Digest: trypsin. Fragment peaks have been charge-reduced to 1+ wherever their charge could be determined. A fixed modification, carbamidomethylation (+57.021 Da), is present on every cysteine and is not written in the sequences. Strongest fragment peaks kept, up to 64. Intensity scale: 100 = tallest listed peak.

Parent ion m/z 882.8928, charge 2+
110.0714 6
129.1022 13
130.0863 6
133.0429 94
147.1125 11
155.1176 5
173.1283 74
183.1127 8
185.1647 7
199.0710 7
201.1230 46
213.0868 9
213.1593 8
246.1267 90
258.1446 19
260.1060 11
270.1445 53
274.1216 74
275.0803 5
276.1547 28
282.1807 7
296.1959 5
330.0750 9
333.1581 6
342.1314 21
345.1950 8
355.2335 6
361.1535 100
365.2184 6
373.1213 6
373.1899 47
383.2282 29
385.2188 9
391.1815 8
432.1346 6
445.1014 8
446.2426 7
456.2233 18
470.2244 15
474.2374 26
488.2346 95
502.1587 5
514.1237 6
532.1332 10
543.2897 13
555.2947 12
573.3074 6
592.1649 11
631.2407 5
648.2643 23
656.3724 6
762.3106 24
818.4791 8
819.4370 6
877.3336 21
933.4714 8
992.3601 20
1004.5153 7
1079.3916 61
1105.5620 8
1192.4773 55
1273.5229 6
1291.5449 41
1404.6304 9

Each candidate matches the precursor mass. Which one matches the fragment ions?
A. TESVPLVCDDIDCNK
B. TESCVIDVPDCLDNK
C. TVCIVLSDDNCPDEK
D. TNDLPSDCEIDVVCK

The peptide is TVCIVLSDDNCPDEK (C). Compare the matched b and y ions: 1 for A, 1 for B, 16 for C and 1 for D.

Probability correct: 99%
Peak assignments: y1 147.1125 | y2 276.1547 | y3 391.1815 | y4 488.2346 | y5 648.2643 | y6 762.3106 | y7 877.3336 | y8 992.3601 | y9 1079.3916 | y10 1192.4773 | y11 1291.5449 | y12 1404.6304 | b2 201.1230 | b3 361.1535 | b4 474.2374 | b5 573.3074 | y1-H2O 129.1022 | y1-NH3 130.0863 | y2-H2O 258.1446 | y4-H2O 470.2244 | y5-NH3 631.2407 | y11-H2O 1273.5229 | b2-H2O 183.1127 | b4-H2O 456.2233 | b5-H2O 555.2947 | a2 173.1283 | a3 333.1581 | a4 446.2426 | int. IV-CO 185.1647 | int. PD 213.0868 | int. IV 213.1593 | int. CI-CO 246.1267 | int. VC 260.1060 | int. CI 274.1216 | int. NC 275.0803 | int. PDE 342.1314 | int. VCI 373.1899 | int. SDDN 432.1346 | int. CPDE 502.1587 | C(cam) immonium 133.0429